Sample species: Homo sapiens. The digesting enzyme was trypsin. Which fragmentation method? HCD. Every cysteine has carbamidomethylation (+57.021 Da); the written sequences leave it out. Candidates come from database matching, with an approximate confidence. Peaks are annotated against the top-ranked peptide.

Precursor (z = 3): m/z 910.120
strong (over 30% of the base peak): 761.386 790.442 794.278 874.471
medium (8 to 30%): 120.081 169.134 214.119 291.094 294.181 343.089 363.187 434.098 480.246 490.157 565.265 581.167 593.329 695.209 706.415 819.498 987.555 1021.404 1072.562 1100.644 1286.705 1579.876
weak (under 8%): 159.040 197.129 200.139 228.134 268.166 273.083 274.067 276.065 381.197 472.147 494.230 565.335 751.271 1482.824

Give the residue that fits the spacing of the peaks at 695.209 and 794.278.
Gap: 99.069 | Match: valine (V) | Residue mass: 99.068

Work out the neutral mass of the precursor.
2727.338 Da, the result of (m/z minus 1.00728) times 3.

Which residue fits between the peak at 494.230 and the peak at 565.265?
For a gap of 71.035, the match is alanine (A), with residue mass 71.037.

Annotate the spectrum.
120.081 immonium F, 159.040 b1, 169.134 int. PV-CO, 197.129 int. PV, 200.139 int. NI-CO, 214.119 int. NV, 228.134 int. NI, 268.166 int. PVA, 274.067 b2, 276.065 int. DC, 294.181 int. PPV, 363.187 y3, 381.197 y7²⁺, 434.098 b3, 480.246 int. PPVGE, 494.230 y4, 565.265 y5, 581.167 b4, 593.329 int. PPVGEL, 695.209 b5, 761.386 y7, 790.442 y15²⁺, 794.278 b6, 874.471 y8, 987.555 y9, 1021.404 b8, 1100.644 y10, 1286.705 y12, 1482.824 y14, 1579.876 y15

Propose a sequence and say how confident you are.
#1 [Carbamyl]-DDCFNVNIQPPVGELLLPVAMSEK (99%)

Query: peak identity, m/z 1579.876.
m/z 1579.876 is y15: the last 15 residues (PPVGELLLPVAMSEK), charge 1+.